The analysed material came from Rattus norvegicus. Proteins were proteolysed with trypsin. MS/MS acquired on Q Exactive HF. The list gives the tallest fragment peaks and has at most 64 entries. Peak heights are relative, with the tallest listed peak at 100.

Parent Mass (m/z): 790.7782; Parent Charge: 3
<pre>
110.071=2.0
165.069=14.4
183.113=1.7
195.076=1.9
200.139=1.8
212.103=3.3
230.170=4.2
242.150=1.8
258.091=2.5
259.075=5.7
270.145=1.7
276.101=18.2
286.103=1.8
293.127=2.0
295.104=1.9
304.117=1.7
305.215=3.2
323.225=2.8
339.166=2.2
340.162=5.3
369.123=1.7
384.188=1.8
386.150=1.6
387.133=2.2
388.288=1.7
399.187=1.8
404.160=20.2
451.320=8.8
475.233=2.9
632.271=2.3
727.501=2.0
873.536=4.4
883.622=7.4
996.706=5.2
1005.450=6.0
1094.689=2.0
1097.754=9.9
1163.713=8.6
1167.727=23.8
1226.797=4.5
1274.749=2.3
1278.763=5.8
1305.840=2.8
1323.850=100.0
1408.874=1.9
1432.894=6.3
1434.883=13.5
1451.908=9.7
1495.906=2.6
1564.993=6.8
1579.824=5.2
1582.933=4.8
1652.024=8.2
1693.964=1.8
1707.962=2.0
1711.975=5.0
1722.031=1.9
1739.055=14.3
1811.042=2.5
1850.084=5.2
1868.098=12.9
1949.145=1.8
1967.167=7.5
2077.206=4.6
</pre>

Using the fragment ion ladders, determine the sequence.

Precursor neutral mass is 2369.313 Da (m/z 790.7782, charge state 3+).

y-ion series, C-terminus onward, starting at 19.018 (water plus a proton):
y1 451.320: +432.302 = K(+304.21)
y2 883.622: +432.302 = K(+304.21)
y3 996.706: +113.084 = L/I
y4 1097.754: +101.048 = T
y5 1226.797: +129.043 = E
y6 1323.850: +97.053 = P
y7 1451.908: +128.058 = Q
y8 1564.993: +113.085 = L/I
y9 1652.024: +87.031 = S
y10 1739.055: +87.031 = S
y11 1868.098: +129.043 = E
y12 1967.167: +99.069 = V
What remains between the final y ion and the whole peptide (MH+)? 403.15 = residues not identified by this step

Here is the b series, read from the N-terminus and starting from a proton (1.007):
b2 276.101: +275.094 = possibly M(+15.99) + Q (order not shown)
b3 404.160: +128.059 = Q
b5 632.271: +228.111 = possibly D + L/I, or E + V, or M + P (order not shown)

Reading, N- to C-terminus: [gap 275.094]QVESSLQPETLK(+304.21)K(+304.21) (unresolved stretches are given as masses). Read L as L or I.

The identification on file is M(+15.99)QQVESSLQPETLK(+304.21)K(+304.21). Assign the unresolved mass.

The gap of 275.094 is M(+15.99)Q, calculated 275.094.
The peptide's calculated mass is 2369.312 Da.

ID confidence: 0.99
Assigned peaks: 1323.850 = y6 | 404.160 = b3 | 276.101 = b2 | 1739.055 = y10 | 1434.883 = y7-NH3 | 1868.098 = y11 | 1097.754 = y4 | 1451.908 = y7 | 451.320 = y1 | 1652.024 = y9 | 1967.167 = y12 | 883.622 = y2 | 1564.993 = y8 | 259.075 = b2-NH3 | 340.162 = b3-CH4SO | 996.706 = y3 | 1850.084 = y11-H2O | 2077.206 = y13-H2O | 1226.797 = y5 | 873.536 = PETLK(+304.21) internal | 212.103 = b2-CH4SO | 305.215 = tag ion | 1305.840 = y6-H2O | 258.091 = b2-H2O | 632.271 = b5 | 387.133 = b3-NH3 | 1722.031 = y10-NH3 | 1949.145 = y12-H2O | 242.150 = LQ internal | 386.150 = b3-H2O